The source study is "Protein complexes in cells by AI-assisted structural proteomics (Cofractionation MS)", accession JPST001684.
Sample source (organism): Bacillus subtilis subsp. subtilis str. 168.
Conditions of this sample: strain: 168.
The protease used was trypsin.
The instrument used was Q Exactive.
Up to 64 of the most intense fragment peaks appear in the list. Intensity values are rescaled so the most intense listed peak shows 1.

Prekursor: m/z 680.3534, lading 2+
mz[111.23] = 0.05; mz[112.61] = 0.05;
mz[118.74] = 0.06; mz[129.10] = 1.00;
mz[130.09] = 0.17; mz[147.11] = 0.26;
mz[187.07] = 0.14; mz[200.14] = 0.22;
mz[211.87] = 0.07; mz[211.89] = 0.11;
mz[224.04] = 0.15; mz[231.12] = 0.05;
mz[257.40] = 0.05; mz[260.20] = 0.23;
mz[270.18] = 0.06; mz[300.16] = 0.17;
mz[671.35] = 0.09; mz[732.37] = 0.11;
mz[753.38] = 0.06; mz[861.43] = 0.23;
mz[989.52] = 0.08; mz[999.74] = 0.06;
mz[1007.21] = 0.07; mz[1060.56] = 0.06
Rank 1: EGIAKEE(me)AEELK, 0.45 / EGIAKEEAE(me)ELK, 0.20 / EGIAKEEAEE(me)LK, 0.20 / EGIAKE(me)EAEELK, 0.10
Localization is not certain.
Source protein: Large ribosomal subunit protein bL12 (rplL, P02394)
Location: 99-110
Taxon: Bacillus subtilis
Observed mass: 1358.692 Da
Marked peaks (best match): y1-H2O 129.10; y1-NH3 130.09; y1 147.11; b2 187.07; AK internal 200.14; y2 260.20; b3 300.16; precursor-H2O^2 671.35; y6 732.37; b7-H2O 753.38; y7 861.43; y8 989.52; y9 1060.56